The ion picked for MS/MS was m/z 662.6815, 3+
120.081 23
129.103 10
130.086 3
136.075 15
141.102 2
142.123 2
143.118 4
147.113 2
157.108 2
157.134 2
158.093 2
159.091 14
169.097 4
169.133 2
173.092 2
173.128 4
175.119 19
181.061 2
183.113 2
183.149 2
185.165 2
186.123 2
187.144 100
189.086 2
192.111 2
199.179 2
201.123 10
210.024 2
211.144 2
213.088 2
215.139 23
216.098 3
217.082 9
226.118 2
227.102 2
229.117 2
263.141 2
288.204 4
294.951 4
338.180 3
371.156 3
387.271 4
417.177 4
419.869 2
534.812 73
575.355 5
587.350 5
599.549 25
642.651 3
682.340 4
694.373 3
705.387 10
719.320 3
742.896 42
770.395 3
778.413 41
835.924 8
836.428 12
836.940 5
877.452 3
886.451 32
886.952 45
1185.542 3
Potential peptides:
#1 TITDAPGFDPLRDAEVLR	99%
Elemental formula: C87H140N24O29
Error: +0.4 ppm
Intensity explained: 76%
Backbone bonds with an ion: 10 of 17
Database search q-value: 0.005
Protein match: Annexin A11 (ANXA11, P50995)
Protein positions: 193-210
Protein's organism: Homo sapiens
Observed mass: 1985.023 Da
Termini: one end was not made by the enzyme
Order not shown by the fragments: T1-I2, G7-D9, P10-D13, A14-E15
Assigned peaks: 187.14 is a2+, 534.81 is y9++, 886.95 is y16++ isotope, 742.90 is y13++, 778.41 is y14++, 886.45 is y16++, 120.08 is F immonium, 215.14 is b2+, 175.12 is y1+, 836.43 is y15++ isotope, 201.12 is internal EV-CO, 217.08 is internal TD, 835.92 is y15++, 587.35 is y5+, 288.20 is y2+, 387.27 is y3+, 169.10 is internal AP, 417.18 is internal PGFD, 694.37 is y12++, 877.45 is y16-H2O++, 229.12 is internal EV, 141.10 is internal AP-CO, 183.15 is internal PL-CO, 213.09 is internal DP, 189.09 is internal TD-CO, 226.12 is internal APG, 157.11 is y1-H2O+, 211.14 is internal PL, 158.09 is y1-NH3+

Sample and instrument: Organisms in this study: Homo sapiens and Mus musculus. Recorded for this sample: material: cerebrospinal fluid extracellular vesicles; extract: phosphatidylserine affinity capture (MagCapture), in-gel digestion. Protease used: trypsin. Fragmentation by HCD; spectra measured on Q Exactive HF.